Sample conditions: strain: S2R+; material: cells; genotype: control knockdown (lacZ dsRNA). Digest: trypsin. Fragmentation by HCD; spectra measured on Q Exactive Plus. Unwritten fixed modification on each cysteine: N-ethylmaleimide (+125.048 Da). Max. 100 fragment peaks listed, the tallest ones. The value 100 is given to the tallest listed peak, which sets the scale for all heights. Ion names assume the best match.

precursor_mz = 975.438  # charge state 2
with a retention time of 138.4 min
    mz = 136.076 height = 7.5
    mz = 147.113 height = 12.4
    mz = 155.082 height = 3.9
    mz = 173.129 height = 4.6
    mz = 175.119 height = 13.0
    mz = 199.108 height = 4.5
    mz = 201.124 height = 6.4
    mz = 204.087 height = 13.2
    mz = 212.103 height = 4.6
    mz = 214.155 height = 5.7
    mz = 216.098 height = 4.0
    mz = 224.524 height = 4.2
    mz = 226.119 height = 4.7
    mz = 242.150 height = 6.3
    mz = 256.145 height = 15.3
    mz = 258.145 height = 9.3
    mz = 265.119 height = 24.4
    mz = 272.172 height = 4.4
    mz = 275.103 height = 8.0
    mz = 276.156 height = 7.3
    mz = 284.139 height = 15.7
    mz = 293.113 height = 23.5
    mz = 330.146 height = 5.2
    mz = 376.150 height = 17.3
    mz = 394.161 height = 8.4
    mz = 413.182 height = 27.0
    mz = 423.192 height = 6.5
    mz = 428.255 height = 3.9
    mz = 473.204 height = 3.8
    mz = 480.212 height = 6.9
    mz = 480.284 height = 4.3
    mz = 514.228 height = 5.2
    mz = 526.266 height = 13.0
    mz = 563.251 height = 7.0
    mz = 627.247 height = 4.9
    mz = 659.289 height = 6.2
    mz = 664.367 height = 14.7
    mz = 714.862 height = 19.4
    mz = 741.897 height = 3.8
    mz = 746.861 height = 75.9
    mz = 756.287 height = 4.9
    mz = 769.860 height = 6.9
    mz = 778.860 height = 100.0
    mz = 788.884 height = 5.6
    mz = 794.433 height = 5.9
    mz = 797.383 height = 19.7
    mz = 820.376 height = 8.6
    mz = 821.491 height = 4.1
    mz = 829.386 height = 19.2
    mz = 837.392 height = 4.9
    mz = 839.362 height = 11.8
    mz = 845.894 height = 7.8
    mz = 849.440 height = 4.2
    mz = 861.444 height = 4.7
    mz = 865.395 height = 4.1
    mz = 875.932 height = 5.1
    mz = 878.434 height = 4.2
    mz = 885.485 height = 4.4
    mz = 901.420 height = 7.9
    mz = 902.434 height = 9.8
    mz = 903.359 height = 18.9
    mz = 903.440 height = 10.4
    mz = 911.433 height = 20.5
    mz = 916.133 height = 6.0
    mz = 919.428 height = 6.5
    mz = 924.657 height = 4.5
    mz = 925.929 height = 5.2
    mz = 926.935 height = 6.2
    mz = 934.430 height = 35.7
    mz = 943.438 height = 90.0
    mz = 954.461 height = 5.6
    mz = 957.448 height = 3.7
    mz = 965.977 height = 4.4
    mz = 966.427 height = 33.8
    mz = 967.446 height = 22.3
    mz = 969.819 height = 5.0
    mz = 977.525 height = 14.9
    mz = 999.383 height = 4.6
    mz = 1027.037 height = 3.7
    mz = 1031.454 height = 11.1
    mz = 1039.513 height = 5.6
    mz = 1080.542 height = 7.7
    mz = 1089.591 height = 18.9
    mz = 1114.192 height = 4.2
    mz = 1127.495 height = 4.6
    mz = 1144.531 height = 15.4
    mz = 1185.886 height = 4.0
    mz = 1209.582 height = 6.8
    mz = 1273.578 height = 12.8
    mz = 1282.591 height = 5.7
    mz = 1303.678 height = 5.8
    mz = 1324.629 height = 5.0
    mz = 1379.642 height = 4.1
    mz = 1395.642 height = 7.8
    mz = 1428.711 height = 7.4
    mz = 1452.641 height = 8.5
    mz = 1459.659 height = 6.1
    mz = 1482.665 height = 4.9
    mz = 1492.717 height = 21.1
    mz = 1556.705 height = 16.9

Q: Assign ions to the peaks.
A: 147.113: y1; 276.156: y2; 423.192: y3; 480.212: y4; 627.247: y5; 756.287: y6; 903.359: y7; 1031.454: y8; 1144.531: y9; 1273.578: y10; 1459.659: y11; 1556.705: y12; 778.860: y12^2; 829.386: y13^2; 293.113: b2; 394.161: b3; 919.428: b7; 258.145: y2-H2O; 563.251: y5-CH4SO; 839.362: y7-CH4SO; 1080.542: y9-CH4SO; 1209.582: y10-CH4SO; 1492.717: y12-CH4SO; 746.861: y12-CH4SO^2; 769.860: y12-H2O^2; 797.383: y13-CH4SO^2; 820.376: y13-H2O^2; 275.103: b2-H2O; 376.150: b3-H2O; 473.204: b4-H2O; 659.289: b5-H2O; 1452.641: b11-H2O; 265.119: a2; 943.438: precursor-CH4SO^2; 966.427: precursor-H2O^2; 413.182: internal-PWE; 514.228: internal-TPWE; 526.266: internal-PWEL; 136.076: imm Y

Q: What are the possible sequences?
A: EYTPWELKFEM(ox)GM(ox)EK
Conf.: 0.99

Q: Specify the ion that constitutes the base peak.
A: m/z 778.860 represents y12^2, namely the last 12 residues (PWELKFEMGMEK), charge 2+.